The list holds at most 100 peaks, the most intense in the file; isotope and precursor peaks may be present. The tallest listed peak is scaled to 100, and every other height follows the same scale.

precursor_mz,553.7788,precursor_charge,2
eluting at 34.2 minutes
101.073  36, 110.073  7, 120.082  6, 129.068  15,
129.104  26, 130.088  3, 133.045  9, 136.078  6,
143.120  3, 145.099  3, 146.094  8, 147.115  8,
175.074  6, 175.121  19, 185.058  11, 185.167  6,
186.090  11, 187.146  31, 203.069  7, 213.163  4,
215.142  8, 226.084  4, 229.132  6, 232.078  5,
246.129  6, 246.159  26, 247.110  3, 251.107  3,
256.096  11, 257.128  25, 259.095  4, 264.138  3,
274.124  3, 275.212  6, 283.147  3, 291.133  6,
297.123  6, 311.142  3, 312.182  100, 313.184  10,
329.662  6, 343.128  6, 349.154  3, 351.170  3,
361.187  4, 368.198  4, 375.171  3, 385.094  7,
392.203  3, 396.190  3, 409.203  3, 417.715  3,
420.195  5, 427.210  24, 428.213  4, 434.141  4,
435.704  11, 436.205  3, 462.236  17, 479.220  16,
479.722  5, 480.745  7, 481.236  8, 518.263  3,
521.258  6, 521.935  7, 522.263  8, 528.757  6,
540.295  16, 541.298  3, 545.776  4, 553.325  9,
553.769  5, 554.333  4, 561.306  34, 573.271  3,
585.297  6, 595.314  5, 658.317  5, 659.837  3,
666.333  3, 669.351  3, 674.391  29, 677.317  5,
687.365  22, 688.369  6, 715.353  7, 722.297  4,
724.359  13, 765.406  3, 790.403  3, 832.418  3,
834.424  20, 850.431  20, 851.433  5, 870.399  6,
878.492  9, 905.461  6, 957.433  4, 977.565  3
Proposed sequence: AGQYFIN(+0.98)HR
Estimated confidence: 0.99
Theoretical neutral mass: 1105.5305 Da
Matched intensity: 38%
Backbone bonds with an ion: 8 of 8
Neutral mass: 1105.543 Da
Identified fragments: 175.121 (y1) | 312.182 (y2) | 427.210 (y3) | 540.295 (y4) | 687.365 (y5) | 850.431 (y6) | 518.263 (y8^2) | 129.068 (b2) | 257.128 (b3) | 420.195 (b4) | 409.203 (y3-H2O) | 481.236 (y7-NH3^2) | 101.073 (a2) | 229.132 (a3) | 349.154 (int(GQY)) | 110.073 (immonium H) | 120.082 (immonium F) | 136.078 (immonium Y) | 313.184 (y2 iso1) | 428.213 (y3 iso1) | 541.298 (y4 iso1) | 688.369 (y5 iso1) | 851.433 (y6 iso1)

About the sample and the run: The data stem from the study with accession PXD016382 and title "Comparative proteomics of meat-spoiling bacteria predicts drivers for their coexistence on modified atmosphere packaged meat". Proteolytic enzyme: trypsin. MS instrument: Q Exactive HF-X | fragmentation: HCD.